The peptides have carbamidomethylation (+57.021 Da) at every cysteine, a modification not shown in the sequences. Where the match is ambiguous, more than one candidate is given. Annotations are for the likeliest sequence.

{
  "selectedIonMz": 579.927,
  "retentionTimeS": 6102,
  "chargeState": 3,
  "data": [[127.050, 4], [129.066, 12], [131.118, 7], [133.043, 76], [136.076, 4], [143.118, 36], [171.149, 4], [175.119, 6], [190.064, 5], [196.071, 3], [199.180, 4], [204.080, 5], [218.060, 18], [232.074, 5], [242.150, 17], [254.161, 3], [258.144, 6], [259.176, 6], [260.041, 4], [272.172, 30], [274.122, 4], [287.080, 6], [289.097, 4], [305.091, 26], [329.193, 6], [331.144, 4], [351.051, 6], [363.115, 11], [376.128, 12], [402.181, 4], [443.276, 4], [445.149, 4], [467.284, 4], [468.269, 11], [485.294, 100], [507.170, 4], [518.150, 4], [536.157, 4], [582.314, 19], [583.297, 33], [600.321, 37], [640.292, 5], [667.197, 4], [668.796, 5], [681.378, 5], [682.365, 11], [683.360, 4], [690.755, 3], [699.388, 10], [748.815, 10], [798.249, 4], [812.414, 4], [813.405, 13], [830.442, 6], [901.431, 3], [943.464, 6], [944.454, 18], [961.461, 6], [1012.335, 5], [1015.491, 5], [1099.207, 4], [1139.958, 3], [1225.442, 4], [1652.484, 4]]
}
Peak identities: 129.066 = b2, 133.043 = imm. C(cam), 175.119 = y1, 190.064 = int(CG-28), 204.080 = int(CA-28), 218.060 = int(CG), 232.074 = int(CA), 242.150 = b3, 254.161 = y2-18, 272.172 = y2, 274.122 = int(IC), 287.080 = int(CGS-18), 305.091 = int(CGS), 331.144 = int(GIC), 363.115 = int(CAM), 376.128 = int(GSCA), 402.181 = b4, 467.284 = y4-18, 468.269 = y4-17, 485.294 = y4, 583.297 = y5-17, 600.321 = y5, 640.292 = y11^2+, 668.796 = y12^2+, 682.365 = y6-17, 699.388 = y6, 748.815 = y13^2+, 813.405 = y7-17
Best hit: AGICGSCAMMVN(+0.98)GRPR (prob. 0.99)
Modifications: deamidation on N12
Chemical formula: C67H116N24O22S4
Theoretical neutral mass: 1736.7579 Da
Bonds covered: 9 of 15
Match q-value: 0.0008
Measured neutral mass: 1736.759 Da
Order taken from the database: A1-G2, S6-M10, G13-R14

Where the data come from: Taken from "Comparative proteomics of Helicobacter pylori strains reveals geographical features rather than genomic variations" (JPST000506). Sample details: organism: Helicobacter pylori. enzyme=trypsin.